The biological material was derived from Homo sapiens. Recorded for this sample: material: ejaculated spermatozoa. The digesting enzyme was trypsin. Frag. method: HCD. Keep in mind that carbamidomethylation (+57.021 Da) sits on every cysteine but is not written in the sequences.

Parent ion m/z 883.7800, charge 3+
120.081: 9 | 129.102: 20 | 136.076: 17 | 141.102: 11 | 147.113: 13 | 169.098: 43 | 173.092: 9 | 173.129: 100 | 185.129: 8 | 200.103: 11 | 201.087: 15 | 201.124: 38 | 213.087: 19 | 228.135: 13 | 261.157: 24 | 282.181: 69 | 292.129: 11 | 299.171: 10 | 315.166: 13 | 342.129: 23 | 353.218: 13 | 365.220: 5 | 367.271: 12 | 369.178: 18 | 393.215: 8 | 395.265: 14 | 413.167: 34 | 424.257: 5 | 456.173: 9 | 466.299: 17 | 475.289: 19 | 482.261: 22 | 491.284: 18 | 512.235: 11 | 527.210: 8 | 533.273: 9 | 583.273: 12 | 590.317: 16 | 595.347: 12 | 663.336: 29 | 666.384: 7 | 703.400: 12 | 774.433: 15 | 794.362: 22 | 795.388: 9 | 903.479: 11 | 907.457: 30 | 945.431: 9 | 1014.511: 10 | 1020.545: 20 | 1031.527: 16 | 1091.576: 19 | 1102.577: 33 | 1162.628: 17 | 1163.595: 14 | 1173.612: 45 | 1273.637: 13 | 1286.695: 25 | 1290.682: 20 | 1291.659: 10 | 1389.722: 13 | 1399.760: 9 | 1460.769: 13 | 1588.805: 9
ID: SINPDEAVAYGAAVQAAILMGDKSEK picked at isotope +1 (90%)
PTMs: none | Chemical formula: C114H186N30O40S | Backbone bonds with an ion: 14 of 25 | Protein: Heat shock 70 kDa protein 1-like (HSPA1L, P34931) | Protein positions: 364-389 | Measured neutral mass: 2648.318 Da (M+1 peak) | Order not shown by the fragments: S1-I2, P4-Y10, G11-A12, G21-D22, K23-E25
Peak identities:
y1-18 129.10
imm(Y) 136.08
y1 147.11
y3-18^2 173.09
a2 173.13
int(GAA) 200.10
b2 201.12
int(AYG) 292.13
int(AVQ) 299.17
b3 315.17
int(PDE) 342.13
int(PDEA) 413.17
int(NPDE) 456.17
y4 491.28
int(PDEAV) 512.24
int(PDEAVA) 583.27
y6 663.34
y7 794.36
y8 907.46
y9 1020.55
y10 1091.58
y11 1162.63
y12-17 1273.64
y12 1290.68
y13 1389.72
y14 1460.77
y16 1588.81